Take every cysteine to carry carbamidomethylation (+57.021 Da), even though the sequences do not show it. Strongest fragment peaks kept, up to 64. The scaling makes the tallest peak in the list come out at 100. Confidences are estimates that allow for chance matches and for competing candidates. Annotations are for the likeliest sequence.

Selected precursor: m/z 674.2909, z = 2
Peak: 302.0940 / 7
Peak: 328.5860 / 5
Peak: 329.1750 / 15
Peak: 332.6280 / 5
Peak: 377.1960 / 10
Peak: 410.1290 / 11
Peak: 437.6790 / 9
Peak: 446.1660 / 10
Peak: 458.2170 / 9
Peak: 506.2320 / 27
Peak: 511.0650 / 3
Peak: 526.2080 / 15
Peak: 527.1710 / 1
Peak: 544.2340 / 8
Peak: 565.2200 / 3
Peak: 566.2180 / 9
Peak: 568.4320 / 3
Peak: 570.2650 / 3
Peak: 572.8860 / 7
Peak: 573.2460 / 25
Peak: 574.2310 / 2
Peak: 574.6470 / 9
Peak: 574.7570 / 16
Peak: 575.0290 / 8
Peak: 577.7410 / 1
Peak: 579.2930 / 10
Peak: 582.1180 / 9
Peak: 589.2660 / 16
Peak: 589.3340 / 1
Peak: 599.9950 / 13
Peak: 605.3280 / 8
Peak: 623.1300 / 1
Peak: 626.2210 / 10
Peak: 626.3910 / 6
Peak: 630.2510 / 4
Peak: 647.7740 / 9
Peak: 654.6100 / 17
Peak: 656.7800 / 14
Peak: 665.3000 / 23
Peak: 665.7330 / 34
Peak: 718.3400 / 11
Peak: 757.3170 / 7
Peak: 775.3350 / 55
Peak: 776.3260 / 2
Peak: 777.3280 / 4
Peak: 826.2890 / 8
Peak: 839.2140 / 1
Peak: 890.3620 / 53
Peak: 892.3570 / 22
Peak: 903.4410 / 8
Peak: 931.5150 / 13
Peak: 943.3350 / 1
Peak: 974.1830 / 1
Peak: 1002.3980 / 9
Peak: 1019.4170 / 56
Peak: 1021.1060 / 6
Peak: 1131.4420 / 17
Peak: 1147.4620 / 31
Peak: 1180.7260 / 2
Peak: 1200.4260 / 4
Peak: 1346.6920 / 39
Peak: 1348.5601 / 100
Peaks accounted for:
int EDG: 302.0940
b3: 329.1750
y3: 377.1960
b4: 458.2170
y4: 506.2320
y10-H2O²⁺: 565.2200
b5: 573.2460
y10²⁺: 574.2310
parent-H2O²⁺: 665.3000
y7-H2O: 757.3170
y7: 775.3350
y8: 890.3620
y9-NH3: 1002.3980
y9: 1019.4170
y10: 1147.4620
Putative IDs: {"SIQEDGPDEAMR": "99%"}
Molecular formula: C53H86N16O23S | Calculated monoisotopic mass: 1346.5772 Da | Mass error: -7.4 ppm | Explained intensity: 39% | Backbone bonds with an ion: 6 of 11 | Protein match: RanBD1 domain-containing protein (PDIGIT_LOCUS10682, A0A9W4UKX0) | Position in protein: 123-134 | Precursor neutral mass: 1346.567 Da | Cleavage: one end was not made by the enzyme

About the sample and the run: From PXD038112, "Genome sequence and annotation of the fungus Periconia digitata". The sample originates from Periconia digitata. Experimental condition: strain: Y3 (CNCM I-4278); material: mycelium. Proteolysis was carried out with trypsin. The instrument in this experiment was timsTOF Pro.